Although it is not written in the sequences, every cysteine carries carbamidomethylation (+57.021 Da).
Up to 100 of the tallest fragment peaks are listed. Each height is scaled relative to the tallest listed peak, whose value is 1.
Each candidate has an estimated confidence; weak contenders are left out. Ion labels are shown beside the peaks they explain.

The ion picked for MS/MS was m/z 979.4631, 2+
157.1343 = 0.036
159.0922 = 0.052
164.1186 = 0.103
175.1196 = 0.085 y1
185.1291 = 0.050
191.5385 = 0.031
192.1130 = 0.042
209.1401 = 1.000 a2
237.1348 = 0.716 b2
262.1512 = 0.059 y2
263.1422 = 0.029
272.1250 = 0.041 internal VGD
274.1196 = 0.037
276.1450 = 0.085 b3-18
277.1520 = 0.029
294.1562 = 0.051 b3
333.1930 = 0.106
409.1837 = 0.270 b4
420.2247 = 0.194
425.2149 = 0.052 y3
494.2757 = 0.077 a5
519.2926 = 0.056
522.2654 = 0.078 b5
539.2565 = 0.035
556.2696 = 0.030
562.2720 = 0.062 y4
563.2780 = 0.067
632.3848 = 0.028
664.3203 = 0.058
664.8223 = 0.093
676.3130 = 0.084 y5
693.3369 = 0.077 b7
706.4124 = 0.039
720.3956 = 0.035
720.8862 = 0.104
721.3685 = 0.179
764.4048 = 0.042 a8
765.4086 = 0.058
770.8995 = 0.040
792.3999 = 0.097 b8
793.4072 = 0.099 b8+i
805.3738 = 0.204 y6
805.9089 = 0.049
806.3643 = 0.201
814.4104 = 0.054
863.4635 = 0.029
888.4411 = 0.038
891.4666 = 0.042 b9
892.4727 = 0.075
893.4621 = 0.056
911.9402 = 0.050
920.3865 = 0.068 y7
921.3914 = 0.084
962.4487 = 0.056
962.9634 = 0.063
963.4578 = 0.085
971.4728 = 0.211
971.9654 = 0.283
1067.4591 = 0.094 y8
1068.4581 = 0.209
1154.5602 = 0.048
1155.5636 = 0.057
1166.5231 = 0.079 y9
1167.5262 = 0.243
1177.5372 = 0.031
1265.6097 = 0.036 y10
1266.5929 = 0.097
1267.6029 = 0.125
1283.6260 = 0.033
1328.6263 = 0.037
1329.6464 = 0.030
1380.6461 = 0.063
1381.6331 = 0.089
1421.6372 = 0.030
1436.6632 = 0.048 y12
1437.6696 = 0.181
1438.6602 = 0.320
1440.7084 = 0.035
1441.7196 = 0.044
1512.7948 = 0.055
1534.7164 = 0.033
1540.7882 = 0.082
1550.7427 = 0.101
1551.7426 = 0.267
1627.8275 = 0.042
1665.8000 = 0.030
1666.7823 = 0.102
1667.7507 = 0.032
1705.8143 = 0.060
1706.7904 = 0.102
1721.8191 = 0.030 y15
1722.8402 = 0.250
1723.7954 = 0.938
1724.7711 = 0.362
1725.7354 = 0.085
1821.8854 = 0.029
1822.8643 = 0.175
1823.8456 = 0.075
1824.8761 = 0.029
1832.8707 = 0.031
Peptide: HVGDLGNVVFDENHYSR
Reliability: 99%
Elemental formula: C85H124N26O28
Calculated monoisotopic mass: 1956.9078 Da
Precursor mass error: +1.9 ppm
Cleavages seen: 14 of 16
Measured neutral mass: 1956.912 Da
Residues whose order the peaks leave open: H1-V2, G6-N7

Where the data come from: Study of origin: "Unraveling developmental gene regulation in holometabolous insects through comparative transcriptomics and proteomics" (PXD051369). Derived from Bombyx mori. Experimental condition: material: whole animal; time: egg, freshly laid (white); stage: egg. Proteins were subjected to digestion with trypsin. The spectra come from Orbitrap Exploris 480, and fragmentation was by HCD.